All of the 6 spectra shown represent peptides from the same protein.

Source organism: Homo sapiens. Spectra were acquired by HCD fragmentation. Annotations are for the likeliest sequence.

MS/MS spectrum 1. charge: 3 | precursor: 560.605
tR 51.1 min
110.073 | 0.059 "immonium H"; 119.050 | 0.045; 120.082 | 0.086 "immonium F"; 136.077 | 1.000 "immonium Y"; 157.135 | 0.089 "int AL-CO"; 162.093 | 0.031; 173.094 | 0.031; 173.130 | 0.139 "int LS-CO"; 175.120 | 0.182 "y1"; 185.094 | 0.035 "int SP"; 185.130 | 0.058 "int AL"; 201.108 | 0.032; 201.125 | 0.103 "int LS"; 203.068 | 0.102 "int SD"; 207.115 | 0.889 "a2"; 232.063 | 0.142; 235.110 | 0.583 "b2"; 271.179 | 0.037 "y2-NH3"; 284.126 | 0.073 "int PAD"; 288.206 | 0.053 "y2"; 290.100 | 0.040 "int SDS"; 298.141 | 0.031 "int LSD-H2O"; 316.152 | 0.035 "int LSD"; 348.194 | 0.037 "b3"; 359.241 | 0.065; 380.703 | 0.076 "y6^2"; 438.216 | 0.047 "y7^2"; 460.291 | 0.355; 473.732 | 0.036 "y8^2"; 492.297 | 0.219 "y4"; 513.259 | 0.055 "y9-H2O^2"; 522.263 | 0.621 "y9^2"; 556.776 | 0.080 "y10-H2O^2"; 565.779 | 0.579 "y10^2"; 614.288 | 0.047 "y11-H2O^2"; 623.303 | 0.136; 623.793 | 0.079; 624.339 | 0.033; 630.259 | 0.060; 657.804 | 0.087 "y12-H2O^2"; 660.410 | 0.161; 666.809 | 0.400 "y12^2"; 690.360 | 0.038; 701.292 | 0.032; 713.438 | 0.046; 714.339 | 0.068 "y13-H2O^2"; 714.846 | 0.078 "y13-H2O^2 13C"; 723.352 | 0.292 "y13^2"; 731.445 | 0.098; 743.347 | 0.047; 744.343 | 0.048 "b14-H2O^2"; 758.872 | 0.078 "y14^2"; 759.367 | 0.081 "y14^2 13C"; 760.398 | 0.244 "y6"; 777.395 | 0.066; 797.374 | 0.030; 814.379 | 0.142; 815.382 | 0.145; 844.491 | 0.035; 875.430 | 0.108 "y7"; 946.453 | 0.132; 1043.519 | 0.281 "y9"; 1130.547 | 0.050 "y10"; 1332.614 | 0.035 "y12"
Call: YALSDSPADHMGFLR [0.99]

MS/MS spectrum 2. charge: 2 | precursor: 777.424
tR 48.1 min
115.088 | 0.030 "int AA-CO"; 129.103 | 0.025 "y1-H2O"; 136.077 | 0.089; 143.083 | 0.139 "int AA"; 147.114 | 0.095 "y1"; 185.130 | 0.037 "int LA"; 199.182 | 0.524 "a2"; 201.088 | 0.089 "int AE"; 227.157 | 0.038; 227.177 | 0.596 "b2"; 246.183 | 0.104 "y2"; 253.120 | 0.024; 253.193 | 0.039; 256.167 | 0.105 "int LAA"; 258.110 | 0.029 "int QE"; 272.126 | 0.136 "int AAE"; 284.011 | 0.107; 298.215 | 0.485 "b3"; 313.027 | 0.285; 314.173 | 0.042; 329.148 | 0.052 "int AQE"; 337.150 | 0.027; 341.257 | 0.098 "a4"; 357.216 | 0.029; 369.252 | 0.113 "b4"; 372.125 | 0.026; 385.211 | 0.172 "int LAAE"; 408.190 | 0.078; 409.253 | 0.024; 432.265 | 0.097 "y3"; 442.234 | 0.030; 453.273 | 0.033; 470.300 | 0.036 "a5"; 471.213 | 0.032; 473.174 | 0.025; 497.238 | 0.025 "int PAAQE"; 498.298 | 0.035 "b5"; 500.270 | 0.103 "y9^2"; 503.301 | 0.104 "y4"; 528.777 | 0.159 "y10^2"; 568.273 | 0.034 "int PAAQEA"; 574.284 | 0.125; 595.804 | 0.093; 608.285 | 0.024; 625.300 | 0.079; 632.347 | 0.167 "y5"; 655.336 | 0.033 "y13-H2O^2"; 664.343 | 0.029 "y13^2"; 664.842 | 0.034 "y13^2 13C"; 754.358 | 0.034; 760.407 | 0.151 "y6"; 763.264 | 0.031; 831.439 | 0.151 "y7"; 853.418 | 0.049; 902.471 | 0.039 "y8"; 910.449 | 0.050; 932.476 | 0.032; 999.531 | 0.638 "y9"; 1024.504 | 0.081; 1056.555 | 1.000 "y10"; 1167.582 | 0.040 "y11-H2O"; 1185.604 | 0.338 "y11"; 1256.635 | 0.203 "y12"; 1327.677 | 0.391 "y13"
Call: LLAAEGPAAQEAWVK [0.99]

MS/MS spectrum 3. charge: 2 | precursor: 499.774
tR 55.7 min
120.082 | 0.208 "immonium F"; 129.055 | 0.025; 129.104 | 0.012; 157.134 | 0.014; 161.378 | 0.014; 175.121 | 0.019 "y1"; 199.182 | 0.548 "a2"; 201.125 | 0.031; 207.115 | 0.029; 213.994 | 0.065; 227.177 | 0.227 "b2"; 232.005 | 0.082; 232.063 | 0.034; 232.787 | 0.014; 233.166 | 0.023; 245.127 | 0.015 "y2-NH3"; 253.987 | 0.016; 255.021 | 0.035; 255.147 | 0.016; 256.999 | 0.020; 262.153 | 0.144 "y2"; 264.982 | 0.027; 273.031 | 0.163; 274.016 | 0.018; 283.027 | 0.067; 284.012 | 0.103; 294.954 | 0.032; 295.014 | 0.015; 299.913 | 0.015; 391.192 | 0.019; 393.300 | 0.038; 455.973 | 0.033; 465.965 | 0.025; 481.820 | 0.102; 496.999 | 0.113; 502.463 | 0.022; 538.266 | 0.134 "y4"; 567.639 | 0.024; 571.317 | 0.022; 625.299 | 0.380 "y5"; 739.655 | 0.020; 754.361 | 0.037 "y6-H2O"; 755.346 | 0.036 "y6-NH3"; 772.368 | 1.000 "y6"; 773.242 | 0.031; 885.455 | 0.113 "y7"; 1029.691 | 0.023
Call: LLFSFESR [0.99]

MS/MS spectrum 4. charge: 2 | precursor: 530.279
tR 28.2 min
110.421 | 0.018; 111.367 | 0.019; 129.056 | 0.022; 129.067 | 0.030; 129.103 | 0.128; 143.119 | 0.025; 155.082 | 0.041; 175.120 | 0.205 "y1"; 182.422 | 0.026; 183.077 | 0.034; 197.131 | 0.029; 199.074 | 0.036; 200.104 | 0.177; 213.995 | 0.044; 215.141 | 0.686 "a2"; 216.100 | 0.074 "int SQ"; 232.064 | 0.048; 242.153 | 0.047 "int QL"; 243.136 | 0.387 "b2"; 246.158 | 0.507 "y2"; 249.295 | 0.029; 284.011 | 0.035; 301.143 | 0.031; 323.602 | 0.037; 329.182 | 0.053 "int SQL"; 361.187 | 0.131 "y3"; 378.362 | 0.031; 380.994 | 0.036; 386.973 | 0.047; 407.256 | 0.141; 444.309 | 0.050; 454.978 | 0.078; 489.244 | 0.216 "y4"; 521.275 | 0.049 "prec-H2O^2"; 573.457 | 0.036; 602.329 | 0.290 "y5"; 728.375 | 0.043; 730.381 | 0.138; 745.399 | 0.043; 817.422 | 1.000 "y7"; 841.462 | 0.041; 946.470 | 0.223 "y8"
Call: LESQLQDAR [0.99]

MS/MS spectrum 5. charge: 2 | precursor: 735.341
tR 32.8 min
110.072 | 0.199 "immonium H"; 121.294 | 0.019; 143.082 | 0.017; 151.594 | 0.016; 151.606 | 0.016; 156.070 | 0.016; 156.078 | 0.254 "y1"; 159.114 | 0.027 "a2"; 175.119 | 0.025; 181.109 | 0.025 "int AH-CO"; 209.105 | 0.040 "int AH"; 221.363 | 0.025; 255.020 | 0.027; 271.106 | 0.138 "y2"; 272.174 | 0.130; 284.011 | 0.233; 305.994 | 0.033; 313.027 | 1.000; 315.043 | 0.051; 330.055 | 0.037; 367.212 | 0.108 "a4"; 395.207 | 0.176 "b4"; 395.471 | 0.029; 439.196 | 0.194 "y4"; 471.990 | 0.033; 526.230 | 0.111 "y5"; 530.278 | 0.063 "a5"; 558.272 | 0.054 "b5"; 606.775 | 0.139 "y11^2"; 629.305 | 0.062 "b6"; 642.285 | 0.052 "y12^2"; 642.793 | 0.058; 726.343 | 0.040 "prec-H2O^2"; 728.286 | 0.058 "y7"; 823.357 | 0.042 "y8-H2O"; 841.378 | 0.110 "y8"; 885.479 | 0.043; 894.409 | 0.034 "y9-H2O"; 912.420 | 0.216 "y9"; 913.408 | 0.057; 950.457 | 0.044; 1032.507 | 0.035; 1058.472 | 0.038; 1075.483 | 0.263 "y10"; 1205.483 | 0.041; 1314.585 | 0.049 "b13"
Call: SVAHYALSDSPADH [0.99]

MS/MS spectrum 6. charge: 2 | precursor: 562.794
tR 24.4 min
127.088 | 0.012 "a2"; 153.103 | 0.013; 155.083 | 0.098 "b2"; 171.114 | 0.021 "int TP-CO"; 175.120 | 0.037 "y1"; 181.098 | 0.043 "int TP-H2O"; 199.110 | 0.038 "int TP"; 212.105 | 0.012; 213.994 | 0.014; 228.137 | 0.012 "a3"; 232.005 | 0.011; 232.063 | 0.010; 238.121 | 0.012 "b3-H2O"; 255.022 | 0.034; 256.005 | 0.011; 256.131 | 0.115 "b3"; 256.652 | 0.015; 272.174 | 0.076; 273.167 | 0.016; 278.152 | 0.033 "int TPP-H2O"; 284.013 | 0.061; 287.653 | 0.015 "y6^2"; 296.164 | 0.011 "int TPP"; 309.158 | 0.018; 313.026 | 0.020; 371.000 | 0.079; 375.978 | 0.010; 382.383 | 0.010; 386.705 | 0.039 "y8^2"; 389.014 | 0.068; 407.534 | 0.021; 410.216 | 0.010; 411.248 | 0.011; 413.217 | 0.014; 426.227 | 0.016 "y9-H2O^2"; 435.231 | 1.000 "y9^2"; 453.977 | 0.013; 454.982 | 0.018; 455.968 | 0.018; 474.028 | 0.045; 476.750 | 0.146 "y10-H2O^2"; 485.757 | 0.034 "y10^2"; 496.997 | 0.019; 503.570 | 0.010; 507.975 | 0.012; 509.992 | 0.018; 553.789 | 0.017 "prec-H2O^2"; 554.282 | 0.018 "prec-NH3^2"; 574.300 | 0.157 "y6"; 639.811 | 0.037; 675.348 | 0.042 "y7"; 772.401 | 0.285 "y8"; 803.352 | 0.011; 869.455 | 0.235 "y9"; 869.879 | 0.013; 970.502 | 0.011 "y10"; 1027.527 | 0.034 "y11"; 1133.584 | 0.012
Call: PGTPPTPSGTGR [0.99]

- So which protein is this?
  Sesquipedalian-2 (PHETA2, Q6ICB4).

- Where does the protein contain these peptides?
  SVAHYALSDSPADH (7-20), YALSDSPADHMGFLR (11-25), PGTPPTPSGTGR (30-41), LLFSFESR (51-58), LLAAEGPAAQEAWVK (100-114), LESQLQDAR (131-139).

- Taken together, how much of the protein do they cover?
  Residue count: 63 covered of 259 total (24%).